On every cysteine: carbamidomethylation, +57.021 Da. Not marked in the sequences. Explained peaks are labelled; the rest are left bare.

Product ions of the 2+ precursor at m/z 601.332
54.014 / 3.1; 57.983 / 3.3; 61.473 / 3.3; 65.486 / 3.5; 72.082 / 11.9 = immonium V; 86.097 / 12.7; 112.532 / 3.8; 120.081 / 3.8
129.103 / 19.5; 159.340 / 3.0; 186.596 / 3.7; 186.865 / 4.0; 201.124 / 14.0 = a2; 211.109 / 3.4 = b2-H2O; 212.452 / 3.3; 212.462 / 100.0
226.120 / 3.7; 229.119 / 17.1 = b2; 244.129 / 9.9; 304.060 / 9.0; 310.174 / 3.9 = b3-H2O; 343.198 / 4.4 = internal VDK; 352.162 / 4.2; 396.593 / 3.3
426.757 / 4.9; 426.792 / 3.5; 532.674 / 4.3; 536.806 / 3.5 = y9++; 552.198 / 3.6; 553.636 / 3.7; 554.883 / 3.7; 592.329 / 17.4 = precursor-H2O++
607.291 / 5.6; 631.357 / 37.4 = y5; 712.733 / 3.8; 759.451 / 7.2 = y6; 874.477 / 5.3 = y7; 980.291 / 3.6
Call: EVVDKPPVYR
Confidence in the match: 99%
PTMs: none
Formula: C55H88N14O16
Share of listed intensity explained: 35%
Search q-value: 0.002
From protein: Fatty acid synthase subunit alpha, fungi type (CNAG_02100, J9VSX5)
Position in protein: 66-75
Protein's organism: Cryptococcus neoformans

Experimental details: Taxon: Cryptococcus neoformans VNI. Recorded for this sample: strain: clinical isolate 2807 (VNI); material: cytoplasmic protein extract of yeast cells; medium: minimal medium. Proteins were subjected to digestion with trypsin. Spectrometer: Q Exactive HF.